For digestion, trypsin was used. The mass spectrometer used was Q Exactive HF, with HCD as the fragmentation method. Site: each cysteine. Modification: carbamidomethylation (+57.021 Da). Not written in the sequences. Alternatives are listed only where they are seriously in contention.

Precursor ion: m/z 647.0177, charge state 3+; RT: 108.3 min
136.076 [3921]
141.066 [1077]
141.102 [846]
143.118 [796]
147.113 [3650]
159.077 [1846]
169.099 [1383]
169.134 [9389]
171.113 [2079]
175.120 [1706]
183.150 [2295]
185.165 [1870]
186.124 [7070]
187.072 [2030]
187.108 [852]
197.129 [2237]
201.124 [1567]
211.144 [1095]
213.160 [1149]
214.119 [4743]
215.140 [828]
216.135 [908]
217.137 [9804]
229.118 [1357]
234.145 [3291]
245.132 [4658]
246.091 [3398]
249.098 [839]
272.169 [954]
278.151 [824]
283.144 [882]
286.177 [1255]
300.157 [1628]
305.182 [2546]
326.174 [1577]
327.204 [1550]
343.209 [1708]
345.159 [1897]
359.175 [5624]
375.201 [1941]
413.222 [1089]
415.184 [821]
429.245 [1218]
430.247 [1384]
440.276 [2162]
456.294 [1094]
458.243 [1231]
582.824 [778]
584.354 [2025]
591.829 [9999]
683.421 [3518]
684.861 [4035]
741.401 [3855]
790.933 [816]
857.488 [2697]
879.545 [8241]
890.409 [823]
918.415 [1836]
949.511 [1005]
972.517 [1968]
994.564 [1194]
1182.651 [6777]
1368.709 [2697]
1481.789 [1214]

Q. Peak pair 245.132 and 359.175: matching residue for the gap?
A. The residue matching the gap of 114.043 is asparagine (N), residue mass 114.043.

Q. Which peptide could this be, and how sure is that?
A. IMNVIGEPIDERGPIASK
ID confidence: confident, 99%

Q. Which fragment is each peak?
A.
147.113  y1
234.145  y2
305.182  y3
857.488  y8
429.245  y8++
972.517  y9
1182.651  y11
591.829  y11++
1368.709  y13
684.861  y13++
1481.789  y14
741.401  y14++
790.933  y15++
245.132  b2
359.175  b3
458.243  b4
216.135  y2-H2O
201.124  y4-NH3++
582.824  y11-H2O++
949.511  b9-H2O
217.137  a2
430.247  a4
141.066  int(AS-H2O)
143.118  int(IG-CO)
159.077  int(AS)
171.113  int(IG)
183.150  int(PI-CO)
185.165  int(VI-CO)
186.124  int(NV-CO)
187.072  int(GE)
211.144  int(PI)
213.160  int(VI)
214.119  int(NV)
229.118  int(ID)
246.091  int(MN)
300.157  int(IGE)
326.174  int(PID)
327.204  int(NVI)
345.159  int(MNV)

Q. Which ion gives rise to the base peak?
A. At m/z 591.829 the ion is y11++, which denotes the last 11 residues (PIDERGPIASK), charge 2+.

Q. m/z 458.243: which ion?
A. For m/z 458.243, the assignment is b4: the first 4 residues (IMNV), charge 1+.